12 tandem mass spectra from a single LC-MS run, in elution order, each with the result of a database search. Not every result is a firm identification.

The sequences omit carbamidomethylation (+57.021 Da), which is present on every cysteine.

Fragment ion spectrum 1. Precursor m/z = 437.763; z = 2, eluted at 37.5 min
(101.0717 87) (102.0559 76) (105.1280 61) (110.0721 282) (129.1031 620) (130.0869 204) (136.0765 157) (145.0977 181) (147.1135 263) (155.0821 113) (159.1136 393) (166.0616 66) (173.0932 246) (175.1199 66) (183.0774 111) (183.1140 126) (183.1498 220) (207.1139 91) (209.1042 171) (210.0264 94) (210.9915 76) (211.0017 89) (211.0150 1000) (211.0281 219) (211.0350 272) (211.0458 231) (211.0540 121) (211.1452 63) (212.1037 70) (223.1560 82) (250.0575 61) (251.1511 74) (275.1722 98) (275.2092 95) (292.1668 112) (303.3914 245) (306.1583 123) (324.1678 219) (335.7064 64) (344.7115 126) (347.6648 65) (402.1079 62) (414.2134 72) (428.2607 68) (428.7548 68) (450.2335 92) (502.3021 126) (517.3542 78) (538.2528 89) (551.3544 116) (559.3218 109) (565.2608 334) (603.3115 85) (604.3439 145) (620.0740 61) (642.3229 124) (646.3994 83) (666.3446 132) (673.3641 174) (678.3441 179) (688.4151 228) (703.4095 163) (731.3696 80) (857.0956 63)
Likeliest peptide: SVHIYKK
Probability correct: 0.50
Alternative assignments: none of these (confidence 0.50)
Fragment ions: 147.1135 is y(1), 275.2092 is y(2), 551.3544 is y(4), 688.4151 is y(5), 344.7115 is y(5)²⁺, 324.1678 is b(3), 129.1031 is y(1)-H2O, 130.0869 is y(1)-NH3, 306.1583 is b(3)-H2O, 159.1136 is a(2), 428.7548 is precursor-H2O²⁺, 414.2134 is int HIY, 110.0721 is immonium H, 136.0765 is immonium Y
Further peaks fit a co-eluting peptide: EAGGGGGLGAK, 2+, precursor 437.23. Ions: 275.1722 is y(3), 502.3021 is y(6), 559.3218 is y(7), 673.3641 is y(9)

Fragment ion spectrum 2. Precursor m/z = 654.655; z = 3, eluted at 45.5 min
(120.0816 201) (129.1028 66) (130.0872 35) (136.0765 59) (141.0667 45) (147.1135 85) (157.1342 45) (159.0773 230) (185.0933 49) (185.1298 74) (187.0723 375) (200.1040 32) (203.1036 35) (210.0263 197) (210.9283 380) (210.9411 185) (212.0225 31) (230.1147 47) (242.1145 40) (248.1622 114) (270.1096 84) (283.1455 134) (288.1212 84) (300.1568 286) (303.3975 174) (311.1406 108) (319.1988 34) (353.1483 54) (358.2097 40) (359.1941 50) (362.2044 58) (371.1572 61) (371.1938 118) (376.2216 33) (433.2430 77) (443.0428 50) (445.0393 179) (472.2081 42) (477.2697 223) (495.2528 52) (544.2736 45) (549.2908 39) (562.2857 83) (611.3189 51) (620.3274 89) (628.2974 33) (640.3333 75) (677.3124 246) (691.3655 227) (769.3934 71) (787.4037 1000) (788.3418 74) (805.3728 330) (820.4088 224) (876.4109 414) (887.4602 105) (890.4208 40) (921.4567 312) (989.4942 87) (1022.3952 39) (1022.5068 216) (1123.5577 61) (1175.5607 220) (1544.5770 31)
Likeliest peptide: EGSVRDLESPNETATTQK
Probability correct: 0.75
Alternative assignments: none of these (confidence 0.25)
Fragment ions: 147.1135 is y(1), 376.2216 is y(3), 477.2697 is y(4), 989.4942 is y(9), 495.2528 is y(9)²⁺, 187.0723 is b(2), 129.1028 is y(1)-H2O, 130.0872 is y(1)-NH3, 358.2097 is y(3)-H2O, 359.1941 is y(3)-NH3, 159.0773 is a(2)
Further peaks fit a co-eluting peptide: DATTTEAATETAK, 2+, precursor 655.31. Ions: 288.1212 is b(3), 319.1988 is y(3), 549.2908 is y(5), 620.3274 is y(6), 691.3655 is y(7), 820.4088 is y(8), 921.4567 is y(9), 1022.5068 is y(10), 1123.5577 is y(11)

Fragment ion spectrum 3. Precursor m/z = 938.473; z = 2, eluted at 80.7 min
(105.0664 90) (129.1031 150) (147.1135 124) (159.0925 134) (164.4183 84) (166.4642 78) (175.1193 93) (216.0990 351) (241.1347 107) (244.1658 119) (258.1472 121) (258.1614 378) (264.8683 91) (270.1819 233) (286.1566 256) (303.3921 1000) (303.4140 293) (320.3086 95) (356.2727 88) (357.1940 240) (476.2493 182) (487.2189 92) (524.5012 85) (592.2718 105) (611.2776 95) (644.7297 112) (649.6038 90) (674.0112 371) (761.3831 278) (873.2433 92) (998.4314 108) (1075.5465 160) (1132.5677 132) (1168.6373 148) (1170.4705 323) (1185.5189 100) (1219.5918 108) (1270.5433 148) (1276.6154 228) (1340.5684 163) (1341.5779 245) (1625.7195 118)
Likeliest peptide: unidentified

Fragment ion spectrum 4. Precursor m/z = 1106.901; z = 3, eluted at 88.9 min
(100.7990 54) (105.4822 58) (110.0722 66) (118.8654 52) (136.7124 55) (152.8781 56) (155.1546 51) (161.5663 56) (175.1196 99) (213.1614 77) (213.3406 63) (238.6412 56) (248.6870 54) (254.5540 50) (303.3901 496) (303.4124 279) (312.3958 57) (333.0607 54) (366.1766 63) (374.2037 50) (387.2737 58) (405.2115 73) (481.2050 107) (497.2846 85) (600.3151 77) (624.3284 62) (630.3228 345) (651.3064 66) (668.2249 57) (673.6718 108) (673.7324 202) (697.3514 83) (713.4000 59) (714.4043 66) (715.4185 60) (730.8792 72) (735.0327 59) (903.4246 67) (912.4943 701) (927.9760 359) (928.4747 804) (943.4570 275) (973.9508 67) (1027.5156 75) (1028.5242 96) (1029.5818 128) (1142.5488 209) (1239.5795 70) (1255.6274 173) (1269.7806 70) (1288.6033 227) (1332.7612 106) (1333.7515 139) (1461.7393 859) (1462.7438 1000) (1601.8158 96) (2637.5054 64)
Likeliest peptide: unknown

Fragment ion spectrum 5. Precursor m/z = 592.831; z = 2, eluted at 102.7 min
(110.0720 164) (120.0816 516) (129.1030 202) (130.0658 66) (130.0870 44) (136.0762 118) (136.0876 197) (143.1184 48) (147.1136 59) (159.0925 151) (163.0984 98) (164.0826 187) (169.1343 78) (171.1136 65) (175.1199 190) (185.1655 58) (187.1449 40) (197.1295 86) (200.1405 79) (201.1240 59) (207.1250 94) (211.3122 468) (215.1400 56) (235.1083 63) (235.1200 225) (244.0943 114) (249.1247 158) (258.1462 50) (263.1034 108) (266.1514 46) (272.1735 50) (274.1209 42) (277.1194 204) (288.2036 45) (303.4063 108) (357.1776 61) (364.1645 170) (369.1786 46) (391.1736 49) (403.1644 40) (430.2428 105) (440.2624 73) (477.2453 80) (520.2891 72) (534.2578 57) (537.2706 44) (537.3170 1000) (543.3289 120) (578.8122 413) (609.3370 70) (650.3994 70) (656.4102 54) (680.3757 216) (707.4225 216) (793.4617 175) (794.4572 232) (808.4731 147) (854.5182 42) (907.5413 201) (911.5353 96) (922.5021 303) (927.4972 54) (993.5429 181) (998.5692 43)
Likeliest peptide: WSGPTLLSPAR
Probability correct: 0.85
Alternative assignments: none of these (confidence 0.15)
Fragment ions: 175.1199 is y(1), 430.2428 is y(4), 543.3289 is y(5), 656.4102 is y(6), 854.5182 is y(8), 911.5353 is y(9), 998.5692 is y(10), 274.1209 is b(2), 159.0925 is immonium W

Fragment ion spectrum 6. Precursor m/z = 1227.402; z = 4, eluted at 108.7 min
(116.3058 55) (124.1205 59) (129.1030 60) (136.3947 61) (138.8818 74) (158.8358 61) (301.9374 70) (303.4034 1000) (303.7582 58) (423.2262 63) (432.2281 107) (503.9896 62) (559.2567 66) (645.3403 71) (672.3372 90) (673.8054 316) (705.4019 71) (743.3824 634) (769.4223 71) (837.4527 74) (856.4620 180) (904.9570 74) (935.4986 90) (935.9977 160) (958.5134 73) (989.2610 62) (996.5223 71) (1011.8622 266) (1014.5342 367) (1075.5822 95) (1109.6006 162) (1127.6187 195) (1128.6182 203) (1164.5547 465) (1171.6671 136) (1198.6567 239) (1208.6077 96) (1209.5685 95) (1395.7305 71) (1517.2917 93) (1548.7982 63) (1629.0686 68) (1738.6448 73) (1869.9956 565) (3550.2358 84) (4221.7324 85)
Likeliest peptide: no confident match

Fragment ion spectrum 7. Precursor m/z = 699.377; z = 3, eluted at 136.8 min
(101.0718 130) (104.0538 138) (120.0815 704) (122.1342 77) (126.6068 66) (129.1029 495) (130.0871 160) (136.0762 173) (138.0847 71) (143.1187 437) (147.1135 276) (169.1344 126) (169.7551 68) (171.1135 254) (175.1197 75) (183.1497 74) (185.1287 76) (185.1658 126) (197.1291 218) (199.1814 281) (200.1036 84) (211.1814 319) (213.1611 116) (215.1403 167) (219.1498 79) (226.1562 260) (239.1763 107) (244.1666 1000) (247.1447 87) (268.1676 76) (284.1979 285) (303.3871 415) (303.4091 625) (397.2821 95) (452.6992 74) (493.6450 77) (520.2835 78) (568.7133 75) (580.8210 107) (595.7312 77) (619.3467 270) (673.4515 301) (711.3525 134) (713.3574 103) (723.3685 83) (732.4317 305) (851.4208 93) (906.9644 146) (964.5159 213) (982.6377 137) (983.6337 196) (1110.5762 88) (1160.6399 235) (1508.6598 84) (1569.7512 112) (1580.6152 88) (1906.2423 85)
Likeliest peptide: none found

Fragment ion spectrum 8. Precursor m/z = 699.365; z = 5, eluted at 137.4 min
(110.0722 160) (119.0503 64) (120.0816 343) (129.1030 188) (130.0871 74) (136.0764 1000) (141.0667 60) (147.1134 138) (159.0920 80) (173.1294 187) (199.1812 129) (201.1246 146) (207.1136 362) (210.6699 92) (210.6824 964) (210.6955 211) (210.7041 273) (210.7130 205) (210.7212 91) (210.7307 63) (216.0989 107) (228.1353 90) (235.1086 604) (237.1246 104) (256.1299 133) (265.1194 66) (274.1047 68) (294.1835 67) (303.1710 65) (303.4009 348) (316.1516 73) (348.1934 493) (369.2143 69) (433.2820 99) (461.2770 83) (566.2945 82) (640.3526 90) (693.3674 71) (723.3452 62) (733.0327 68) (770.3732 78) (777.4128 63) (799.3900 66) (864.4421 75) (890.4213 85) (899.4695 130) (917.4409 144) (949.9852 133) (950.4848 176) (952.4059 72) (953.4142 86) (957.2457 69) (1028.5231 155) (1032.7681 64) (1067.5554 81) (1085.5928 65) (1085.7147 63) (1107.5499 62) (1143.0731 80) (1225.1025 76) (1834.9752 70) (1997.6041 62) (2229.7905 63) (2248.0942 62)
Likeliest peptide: unidentified

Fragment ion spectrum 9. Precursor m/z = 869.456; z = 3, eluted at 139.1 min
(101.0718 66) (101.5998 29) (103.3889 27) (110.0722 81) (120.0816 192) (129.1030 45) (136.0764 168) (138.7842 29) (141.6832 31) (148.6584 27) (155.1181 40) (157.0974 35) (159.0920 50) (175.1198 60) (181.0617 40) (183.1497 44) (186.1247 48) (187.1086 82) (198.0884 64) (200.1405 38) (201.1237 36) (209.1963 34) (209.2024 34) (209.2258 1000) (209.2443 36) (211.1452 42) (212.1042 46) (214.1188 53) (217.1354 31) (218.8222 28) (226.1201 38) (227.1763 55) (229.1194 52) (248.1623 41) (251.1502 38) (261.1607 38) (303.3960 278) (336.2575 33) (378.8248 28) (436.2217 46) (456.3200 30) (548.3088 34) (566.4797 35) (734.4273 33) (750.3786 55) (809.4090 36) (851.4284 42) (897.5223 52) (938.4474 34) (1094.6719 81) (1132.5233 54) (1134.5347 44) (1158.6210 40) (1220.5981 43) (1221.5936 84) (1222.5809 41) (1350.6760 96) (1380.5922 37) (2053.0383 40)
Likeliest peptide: not identified

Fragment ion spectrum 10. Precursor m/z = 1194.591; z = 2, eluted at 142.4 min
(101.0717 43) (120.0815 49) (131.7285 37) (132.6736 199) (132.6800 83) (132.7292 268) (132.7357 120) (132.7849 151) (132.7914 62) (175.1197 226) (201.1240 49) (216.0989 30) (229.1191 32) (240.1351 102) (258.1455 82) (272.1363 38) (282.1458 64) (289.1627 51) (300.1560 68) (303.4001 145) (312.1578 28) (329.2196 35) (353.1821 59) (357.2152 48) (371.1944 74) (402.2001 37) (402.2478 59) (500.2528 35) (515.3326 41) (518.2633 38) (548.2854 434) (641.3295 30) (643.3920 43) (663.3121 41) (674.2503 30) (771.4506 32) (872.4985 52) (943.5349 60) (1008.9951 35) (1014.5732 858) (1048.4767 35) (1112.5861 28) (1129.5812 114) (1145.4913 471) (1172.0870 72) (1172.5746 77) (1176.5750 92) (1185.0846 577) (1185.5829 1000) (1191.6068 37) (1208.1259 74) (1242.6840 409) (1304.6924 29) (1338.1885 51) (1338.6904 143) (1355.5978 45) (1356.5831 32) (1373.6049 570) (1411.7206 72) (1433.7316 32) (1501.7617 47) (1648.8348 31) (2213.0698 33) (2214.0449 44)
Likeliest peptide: not identified

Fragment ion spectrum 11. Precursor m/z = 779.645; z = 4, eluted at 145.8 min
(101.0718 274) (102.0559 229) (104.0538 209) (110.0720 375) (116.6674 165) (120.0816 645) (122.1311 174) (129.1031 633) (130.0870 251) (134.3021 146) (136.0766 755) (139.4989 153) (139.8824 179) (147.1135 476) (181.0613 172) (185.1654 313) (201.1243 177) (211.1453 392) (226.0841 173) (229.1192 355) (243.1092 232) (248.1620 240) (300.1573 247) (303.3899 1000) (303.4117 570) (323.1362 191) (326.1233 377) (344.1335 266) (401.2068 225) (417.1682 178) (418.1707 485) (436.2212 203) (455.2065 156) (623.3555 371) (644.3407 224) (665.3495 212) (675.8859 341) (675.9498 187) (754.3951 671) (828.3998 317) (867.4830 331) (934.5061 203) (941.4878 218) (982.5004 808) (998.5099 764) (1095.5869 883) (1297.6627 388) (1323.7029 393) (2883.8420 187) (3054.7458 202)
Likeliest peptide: unidentified

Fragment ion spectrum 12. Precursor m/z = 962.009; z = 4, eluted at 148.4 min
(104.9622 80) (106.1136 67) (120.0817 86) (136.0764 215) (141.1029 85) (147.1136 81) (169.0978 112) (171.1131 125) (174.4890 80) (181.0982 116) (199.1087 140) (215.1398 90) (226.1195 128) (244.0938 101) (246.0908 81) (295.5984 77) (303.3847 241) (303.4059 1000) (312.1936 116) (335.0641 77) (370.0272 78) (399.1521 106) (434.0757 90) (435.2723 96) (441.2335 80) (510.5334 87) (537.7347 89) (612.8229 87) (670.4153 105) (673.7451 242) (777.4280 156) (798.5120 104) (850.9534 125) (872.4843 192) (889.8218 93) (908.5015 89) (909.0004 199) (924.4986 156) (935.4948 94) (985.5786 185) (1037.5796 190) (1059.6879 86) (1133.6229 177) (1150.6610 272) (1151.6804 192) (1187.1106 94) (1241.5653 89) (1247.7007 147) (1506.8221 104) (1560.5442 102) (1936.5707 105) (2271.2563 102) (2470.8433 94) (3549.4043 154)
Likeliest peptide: none found

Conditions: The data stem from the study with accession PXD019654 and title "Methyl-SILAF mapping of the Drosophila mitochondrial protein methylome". Sample organism: Drosophila melanogaster. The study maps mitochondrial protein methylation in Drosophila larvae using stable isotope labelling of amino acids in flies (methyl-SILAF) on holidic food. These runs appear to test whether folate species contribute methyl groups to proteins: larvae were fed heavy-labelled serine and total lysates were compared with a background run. Proteins were proteolysed with trypsin. The data were collected using HCD fragmentation.